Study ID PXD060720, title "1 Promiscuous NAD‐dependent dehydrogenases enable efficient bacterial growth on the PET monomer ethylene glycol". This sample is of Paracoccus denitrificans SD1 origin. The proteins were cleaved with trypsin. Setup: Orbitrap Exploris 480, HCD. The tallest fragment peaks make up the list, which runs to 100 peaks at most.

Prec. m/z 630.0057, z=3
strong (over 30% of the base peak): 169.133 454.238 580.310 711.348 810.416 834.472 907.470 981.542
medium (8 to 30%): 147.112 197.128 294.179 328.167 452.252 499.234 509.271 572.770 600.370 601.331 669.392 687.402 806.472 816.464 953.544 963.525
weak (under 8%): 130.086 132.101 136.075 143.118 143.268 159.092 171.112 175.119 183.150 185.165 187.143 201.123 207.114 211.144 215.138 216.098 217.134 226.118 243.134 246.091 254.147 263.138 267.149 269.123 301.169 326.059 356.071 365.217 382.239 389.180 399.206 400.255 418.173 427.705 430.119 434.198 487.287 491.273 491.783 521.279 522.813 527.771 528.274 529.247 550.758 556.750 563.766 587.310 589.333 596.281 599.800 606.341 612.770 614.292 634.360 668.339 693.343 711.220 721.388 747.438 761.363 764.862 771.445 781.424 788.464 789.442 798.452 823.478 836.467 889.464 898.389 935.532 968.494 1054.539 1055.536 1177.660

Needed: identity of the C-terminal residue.
Lysine [K].

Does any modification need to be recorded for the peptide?
No modifications to list.

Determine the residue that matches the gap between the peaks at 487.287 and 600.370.
The residue matching the gap of 113.083 is leucine or isoleucine (L/I), residue mass 113.084.

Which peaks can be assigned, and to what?
y1 +K 147.11, y2 +F 294.18, y3 +A 365.22, y4 +S 452.25, y5 +G 509.27, y6 +A 580.31, y7 +M 711.35, y8 +V 810.42, y9 +P 907.47, y9²⁺ 454.24, y10 +F 1054.54, y10²⁺ 527.77, y17³⁺ 587.31, b4 400.26, b5 +S 487.29, b6 +L 600.37, b7 +S 687.40, b8 +F 834.47, b9 +F 981.54, b9²⁺ 491.27, b11 +PV 1177.66, b11²⁺ 589.33, y1-NH3 130.09, y7-H2O 693.34, y9-H2O 889.46, b7-H2O 669.39, b8-H2O 816.46, b9-H2O 963.53, a8 806.47, a9 953.54, int(PV-CO) 169.13, int(TL-CO) 187.14, int(PV) 197.13, int(LS) 201.12, int(TL) 215.14, int(AGS) 216.10, int(PVM) 328.17, int(PVMA) 399.21

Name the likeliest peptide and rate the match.
KGTLSLSFFPVMAGSAFK, 0.99